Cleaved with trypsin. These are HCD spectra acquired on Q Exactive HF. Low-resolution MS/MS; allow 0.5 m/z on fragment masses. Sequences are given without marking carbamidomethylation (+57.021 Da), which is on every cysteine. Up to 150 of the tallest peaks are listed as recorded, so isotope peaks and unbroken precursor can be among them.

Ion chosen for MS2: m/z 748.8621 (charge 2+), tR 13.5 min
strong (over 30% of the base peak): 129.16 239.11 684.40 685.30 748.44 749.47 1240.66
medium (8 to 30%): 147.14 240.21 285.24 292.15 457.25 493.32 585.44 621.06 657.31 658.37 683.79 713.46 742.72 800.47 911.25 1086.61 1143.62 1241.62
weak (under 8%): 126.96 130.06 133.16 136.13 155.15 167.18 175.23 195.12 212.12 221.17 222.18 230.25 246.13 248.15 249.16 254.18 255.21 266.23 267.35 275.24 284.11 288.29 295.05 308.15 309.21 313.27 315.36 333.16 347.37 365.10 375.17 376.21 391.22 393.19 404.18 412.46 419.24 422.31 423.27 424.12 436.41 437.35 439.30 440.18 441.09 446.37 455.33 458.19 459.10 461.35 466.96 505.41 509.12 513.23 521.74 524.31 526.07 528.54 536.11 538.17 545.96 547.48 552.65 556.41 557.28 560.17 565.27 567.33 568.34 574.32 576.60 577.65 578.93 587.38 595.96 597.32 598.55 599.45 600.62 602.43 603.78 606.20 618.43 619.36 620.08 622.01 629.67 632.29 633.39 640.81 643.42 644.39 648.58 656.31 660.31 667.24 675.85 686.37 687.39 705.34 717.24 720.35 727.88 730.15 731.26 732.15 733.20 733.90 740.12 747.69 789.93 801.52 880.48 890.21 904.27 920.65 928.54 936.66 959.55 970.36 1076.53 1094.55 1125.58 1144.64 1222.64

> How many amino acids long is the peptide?
The peptide is 14 residues long.

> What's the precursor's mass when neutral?
Subtract 1.00728 from the m/z and multiply the result by 2: 1495.710 Da.

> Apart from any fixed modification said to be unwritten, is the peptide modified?
No.

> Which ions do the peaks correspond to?
y(1) +K at 147.14, y(3) +SV at 333.16, y(4) +C at 493.32, y(5) +Y at 656.31, y(6) +G at 713.46, y(7) +S at 800.47, y(8) +Q at 928.54, y(10) +GT at 1086.61, y(11) +G at 1143.62, y(12) +P at 1240.66, y(12)(2+) at 621.06, y(1)-H2O at 129.16, y(11)-H2O at 1125.58, y(12)-H2O at 1222.64, b(2)-H2O at 239.11, Imm-Y at 136.13, y(7) isotope at 801.52, y(11) isotope at 1144.64, y(12) isotope at 1241.62

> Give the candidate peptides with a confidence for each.
QKPGGTQSGYCSVK
Certainty: 99%

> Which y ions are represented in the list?
y1, y3, y4, y5, y6, y7, y8, y10, y11 and y12.

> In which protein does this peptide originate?
Transcriptional-regulating factor 1 (TRERF1, Q96PN7), residues 1055 to 1068.